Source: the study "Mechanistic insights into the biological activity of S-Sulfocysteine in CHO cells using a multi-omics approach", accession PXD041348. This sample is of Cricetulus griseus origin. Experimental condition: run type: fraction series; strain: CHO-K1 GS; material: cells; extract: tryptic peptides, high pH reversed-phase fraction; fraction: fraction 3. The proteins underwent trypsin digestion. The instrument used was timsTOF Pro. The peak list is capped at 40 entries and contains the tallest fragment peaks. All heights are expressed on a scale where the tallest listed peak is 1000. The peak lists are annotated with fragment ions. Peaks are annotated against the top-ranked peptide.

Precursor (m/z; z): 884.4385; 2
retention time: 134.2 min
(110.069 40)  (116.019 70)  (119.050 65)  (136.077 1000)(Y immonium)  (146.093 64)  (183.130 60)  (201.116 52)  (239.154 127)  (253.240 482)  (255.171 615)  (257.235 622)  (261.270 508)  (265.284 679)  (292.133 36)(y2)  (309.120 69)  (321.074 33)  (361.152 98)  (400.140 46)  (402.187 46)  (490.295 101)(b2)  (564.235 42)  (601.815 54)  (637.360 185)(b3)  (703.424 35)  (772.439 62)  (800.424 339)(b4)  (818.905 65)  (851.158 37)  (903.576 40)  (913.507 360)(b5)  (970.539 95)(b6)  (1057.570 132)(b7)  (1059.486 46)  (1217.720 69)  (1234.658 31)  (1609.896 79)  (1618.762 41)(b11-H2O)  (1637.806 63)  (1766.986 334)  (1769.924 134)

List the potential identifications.
[+304.2071]-NAFYIGSYQQC[+57.0215]I
Confidence in the match: 0.99

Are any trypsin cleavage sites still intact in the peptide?
The peptide contains none.

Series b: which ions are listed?
b2, b3, b4, b5, b6 and b7.